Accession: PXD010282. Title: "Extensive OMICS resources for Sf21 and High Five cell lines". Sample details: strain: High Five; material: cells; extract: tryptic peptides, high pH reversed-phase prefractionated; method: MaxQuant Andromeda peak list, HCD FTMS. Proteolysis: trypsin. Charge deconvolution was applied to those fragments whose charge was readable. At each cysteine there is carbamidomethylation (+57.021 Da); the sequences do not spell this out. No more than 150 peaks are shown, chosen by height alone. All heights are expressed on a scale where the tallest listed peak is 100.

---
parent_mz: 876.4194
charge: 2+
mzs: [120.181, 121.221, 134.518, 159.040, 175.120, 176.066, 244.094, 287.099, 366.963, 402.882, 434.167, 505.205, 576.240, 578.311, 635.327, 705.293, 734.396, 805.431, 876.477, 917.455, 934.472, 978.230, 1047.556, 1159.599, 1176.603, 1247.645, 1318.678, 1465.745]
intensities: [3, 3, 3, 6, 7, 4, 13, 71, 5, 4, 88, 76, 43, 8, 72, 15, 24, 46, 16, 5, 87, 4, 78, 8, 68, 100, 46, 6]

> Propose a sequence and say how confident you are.
(+43.01)-DQFAAEIEAVGQQFR
How sure: high, 90%

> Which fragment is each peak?
y11	1247.645
b3	434.167
y8	934.472
y9	1047.556
b4	505.205
y5	635.327
b2	287.099
y10	1176.603
y7	805.431
y12	1318.678
b5	576.240
y6	734.396
b6	705.293
y4	578.311
y1	175.120
y13	1465.745
b1	159.040
y8-NH3	917.455

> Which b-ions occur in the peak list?
b1, b2, b3, b4, b5 and b6.

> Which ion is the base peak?
m/z 1247.645: y11, the last 11 residues (AEIEAVGQQFR), charge 1+.

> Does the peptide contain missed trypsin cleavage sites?
No, none.